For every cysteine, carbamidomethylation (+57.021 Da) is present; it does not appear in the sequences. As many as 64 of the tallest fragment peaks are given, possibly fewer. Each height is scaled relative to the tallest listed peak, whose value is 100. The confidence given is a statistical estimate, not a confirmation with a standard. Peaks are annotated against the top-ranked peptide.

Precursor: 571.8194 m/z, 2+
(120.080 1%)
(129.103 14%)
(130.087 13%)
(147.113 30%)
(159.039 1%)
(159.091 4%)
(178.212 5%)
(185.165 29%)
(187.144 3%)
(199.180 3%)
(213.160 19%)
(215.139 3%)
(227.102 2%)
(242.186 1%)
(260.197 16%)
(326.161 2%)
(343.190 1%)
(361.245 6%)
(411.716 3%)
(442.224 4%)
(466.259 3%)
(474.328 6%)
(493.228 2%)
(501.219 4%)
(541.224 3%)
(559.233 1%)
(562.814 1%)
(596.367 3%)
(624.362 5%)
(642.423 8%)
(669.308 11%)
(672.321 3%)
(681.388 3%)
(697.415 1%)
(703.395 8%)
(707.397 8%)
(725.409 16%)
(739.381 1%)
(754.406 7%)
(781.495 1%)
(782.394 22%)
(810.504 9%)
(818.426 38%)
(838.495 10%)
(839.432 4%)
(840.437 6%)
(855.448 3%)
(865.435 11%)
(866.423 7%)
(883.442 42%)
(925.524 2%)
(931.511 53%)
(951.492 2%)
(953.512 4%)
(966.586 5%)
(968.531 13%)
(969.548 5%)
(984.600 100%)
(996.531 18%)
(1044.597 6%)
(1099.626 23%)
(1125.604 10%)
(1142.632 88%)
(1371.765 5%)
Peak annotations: 147.113 = y1, 260.197 = y2, 361.245 = y3, 474.328 = y4, 642.423 = y6, 984.600 = y8, 159.039 = b1, 501.219 = b3, 669.308 = b5, 782.394 = b6, 883.442 = b7, 442.224 = b7²⁺, 996.531 = b8, 129.103 = y1-H2O, 130.087 = y1-NH3, 242.186 = y2-H2O, 781.495 = y7-NH3, 966.586 = y8-H2O, 865.435 = b7-H2O, 866.423 = b7-NH3, 855.448 = a7, 968.531 = a8, 562.814 = precursor-H2O²⁺, 1142.632 = precursor, 187.144 = internal-IT-CO, 215.139 = internal-IT, 343.190 = internal-WR, 159.091 = immonium W
Candidate peptides: {"[+43.0058]-DWRPAITIK": 0.85}
Modifications: carbamylation on the N-terminus
Bonds covered: 6 of 8
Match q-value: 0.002
Protein match: SFRICE_003562 (LOC118268950, A0A2H1VQQ8)
Observed mass: 1141.624 Da

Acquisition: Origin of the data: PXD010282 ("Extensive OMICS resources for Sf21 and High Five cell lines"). Organisms in this study: Spodoptera frugiperda and Trichoplusia ni. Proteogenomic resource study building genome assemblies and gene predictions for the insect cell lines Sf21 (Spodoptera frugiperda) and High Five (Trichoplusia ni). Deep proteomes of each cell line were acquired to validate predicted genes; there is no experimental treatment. Proteins were subjected to digestion with trypsin. These are deconvoluted peaks, so an ion of higher charge, the precursor included, can appear at its 1+ m/z.